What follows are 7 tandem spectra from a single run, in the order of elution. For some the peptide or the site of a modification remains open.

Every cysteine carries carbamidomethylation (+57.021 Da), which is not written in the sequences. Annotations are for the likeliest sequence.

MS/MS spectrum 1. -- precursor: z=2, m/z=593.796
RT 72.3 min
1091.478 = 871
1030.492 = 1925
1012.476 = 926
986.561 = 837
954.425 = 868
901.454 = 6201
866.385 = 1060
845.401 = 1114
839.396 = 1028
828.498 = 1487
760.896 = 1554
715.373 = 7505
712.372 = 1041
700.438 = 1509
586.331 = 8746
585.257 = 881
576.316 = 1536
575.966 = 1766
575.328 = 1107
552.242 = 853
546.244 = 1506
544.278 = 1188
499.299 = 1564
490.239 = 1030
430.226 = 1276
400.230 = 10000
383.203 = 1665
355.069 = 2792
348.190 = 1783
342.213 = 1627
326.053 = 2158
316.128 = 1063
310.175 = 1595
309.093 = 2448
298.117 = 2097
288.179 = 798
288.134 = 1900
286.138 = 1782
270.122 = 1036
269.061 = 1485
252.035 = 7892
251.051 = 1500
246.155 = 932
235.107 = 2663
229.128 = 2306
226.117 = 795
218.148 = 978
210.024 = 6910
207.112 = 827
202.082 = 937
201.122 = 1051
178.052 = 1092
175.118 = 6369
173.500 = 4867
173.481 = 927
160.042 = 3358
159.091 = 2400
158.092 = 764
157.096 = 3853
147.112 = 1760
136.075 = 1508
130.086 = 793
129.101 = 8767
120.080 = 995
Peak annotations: 175.118 y1 +R, 400.230 y3 +PQ, 499.299 y4 +V, 586.331 y5 +S, 715.373 y6 +E, 901.454 y7 +W, 1030.492 y8 +E, 157.096 b2 +GV, 286.138 b3 +E, 1012.476 b9, 158.092 y1-NH3, 383.203 y3-NH3, 129.101 a2, 226.117 PQ internal, 288.134 EW-CO internal, 298.117 EW-H2O internal, 316.128 EW internal, 159.091 Imm-W
Likeliest peptide: GVEWESVPQR
ID confidence: 0.99
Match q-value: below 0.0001

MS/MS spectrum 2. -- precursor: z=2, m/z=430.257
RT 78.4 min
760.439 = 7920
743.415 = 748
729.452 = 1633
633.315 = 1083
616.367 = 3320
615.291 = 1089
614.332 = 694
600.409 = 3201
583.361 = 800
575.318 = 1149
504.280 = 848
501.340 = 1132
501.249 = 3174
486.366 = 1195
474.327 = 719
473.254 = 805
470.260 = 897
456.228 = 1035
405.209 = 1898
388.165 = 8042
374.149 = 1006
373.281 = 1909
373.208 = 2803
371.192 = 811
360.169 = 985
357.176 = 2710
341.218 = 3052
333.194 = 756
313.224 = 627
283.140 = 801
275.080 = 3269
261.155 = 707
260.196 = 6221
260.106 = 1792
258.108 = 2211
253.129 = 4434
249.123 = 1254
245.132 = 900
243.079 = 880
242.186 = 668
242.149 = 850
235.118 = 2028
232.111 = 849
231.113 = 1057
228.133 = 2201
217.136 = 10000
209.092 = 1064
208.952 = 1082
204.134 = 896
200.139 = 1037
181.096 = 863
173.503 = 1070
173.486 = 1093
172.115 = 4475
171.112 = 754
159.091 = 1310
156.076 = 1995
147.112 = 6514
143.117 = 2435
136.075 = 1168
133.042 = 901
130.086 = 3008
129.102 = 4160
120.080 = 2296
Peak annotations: 147.112 y1 +K, 260.196 y2 +L, 373.281 y3 +L, 486.366 y4 +L, 600.409 y5 +N, 760.439 y6 +C, 260.106 b2 +VC, 374.149 b3 +N, 129.102 y1-H2O, 130.086 y1-NH3, 242.186 y2-H2O, 743.415 y6-NH3, 232.111 a2, 341.218 NLL internal, 388.165 CNL internal, 501.249 CNLL internal, 133.042 Imm-C(cam)
Likeliest peptide: VCNLLLK
ID confidence: 0.99
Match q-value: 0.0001

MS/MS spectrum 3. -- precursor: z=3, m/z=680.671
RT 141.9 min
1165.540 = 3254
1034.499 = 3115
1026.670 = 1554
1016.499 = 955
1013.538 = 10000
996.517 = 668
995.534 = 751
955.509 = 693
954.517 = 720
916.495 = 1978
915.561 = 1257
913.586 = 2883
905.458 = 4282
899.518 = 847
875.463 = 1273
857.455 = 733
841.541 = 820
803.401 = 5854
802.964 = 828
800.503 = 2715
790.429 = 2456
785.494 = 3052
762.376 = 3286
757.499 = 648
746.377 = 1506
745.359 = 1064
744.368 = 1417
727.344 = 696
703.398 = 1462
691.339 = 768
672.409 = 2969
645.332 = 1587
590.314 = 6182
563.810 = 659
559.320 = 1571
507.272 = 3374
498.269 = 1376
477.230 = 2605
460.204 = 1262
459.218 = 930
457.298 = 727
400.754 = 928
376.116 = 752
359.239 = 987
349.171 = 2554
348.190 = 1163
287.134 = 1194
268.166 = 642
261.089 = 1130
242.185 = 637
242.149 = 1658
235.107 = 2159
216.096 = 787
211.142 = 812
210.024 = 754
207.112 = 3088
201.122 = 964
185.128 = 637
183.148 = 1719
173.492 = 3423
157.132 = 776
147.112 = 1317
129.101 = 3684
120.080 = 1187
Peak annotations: 147.112 y1 +K, 349.171 y3 +SD, 477.230 y4 +Q, 590.314 y5 +L, 703.398 y6 +I, 790.429 y7 +S, 905.458 y8 +D, 1034.499 y9 +E, 1165.540 y10 +M, 235.107 b2 +SF, 348.190 b3 +L, 691.339 b6 +QSQ, 762.376 b7 +A, 875.463 b8 +I, 129.101 y1-H2O, 460.204 y4-NH3, 459.218 b4-NH3, 744.368 b7-H2O, 857.455 b8-H2O, 207.112 a2, 287.134 SQA internal, 376.116 MED internal, 120.080 Imm-F
Likeliest peptide: SFLQSQAIMEDSILQSDK
ID confidence: 0.99
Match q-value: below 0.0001

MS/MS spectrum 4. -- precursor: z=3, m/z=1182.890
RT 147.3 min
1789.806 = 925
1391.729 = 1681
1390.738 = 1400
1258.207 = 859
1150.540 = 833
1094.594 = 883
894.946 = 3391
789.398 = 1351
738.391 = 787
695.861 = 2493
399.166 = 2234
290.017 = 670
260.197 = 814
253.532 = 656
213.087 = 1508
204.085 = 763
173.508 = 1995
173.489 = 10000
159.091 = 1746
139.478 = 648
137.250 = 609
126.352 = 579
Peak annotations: 260.197 y2 +LK, 1094.594 y9, 1390.738 y12 +PQA, 695.861 y12^2+, 894.946 y15^2+ +PDW, 399.166 PDW internal, 159.091 Imm-W
Likeliest peptide: EQATADGGPSSLQQDSSVPDWPQATEYDNVILK
ID confidence: 0.60

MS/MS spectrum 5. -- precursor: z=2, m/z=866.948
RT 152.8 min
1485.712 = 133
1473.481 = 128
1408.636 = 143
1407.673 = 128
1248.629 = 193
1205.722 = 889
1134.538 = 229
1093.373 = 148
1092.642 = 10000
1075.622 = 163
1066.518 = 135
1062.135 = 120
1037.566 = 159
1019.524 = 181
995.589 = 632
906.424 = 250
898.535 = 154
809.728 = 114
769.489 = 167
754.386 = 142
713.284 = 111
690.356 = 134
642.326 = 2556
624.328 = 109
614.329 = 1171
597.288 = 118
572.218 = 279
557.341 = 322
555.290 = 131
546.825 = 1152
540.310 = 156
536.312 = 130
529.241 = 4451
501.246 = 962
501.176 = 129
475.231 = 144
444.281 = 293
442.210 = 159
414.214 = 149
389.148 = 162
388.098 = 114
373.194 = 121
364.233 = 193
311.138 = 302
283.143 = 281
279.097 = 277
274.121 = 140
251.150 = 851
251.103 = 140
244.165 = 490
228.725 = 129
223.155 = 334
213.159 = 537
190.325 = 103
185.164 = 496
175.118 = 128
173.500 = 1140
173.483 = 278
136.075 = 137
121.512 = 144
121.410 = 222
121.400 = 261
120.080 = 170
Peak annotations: 244.165 y2 +PK, 690.356 y6, 906.424 y8 +SE, 1019.524 y9 +L, 1134.538 y10 +D, 1407.673 y12 +CL, 213.159 b2 +VI, 501.246 y9-H2O^2+, 185.164 a2
Likeliest peptide: VIICLDLSEEMSVPK
ID confidence: 0.90
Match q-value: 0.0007
Apparently also in the isolation window: DYLHLPPEIVPATLR (2+, m/z 867.48): 175.118 y1, 279.097 b2, 529.241 b4, 557.341 y5, 642.326 b5, 898.535 y8, 995.589 y9, 1092.642 y10, 1205.722 y11

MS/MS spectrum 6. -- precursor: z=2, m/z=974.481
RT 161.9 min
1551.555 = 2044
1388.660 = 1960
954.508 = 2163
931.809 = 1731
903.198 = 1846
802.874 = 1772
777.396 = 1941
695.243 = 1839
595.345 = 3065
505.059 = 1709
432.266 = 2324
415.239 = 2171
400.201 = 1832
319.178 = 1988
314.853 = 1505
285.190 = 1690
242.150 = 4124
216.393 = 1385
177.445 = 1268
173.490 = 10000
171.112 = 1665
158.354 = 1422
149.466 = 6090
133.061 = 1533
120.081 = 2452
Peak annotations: 595.345 y5, 171.112 b2 +LG, 242.150 b3 +A, 120.081 Imm-F
Likeliest peptide: LGAAFTDDGFAMGVAYTLK
ID confidence: 0.60

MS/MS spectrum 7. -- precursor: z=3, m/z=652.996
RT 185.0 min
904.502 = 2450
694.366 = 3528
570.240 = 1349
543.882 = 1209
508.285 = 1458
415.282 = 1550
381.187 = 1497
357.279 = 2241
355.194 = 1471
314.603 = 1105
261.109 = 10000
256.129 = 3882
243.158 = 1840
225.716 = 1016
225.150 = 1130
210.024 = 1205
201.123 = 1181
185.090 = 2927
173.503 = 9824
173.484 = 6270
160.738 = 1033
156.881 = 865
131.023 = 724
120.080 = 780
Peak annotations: 508.285 y4, 694.366 y5 +W, 904.502 y7 +PL, 185.090 b2 +[Acetyl]-AA, 256.129 b3 +A, 355.194 b4 +V, 570.240 PEVED internal, 120.080 Imm-F
Likeliest peptide: [Acetyl]-AAAVEPEVEDPLWSFVR
ID confidence: 0.90
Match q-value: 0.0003

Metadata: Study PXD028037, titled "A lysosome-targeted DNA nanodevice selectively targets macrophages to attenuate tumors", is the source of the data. Taxonomy: Mus musculus. The study asks why tumor-associated macrophages cross-present antigens poorly, linking this to hyperactive lysosomal cysteine protease activity, and tests a lysosome-targeted DNA nanodevice (E64-DNA) that inhibits these proteases in mouse tumor models. Proteomics compared whole-cell lysates of M1 and M2 bone marrow-derived macrophages and sorted M1-like and M2-like tumor-associated macrophages. The peptides come from proteins digested with trypsin. The mass spectrometer used was Orbitrap Fusion Lumos, with HCD as the fragmentation method.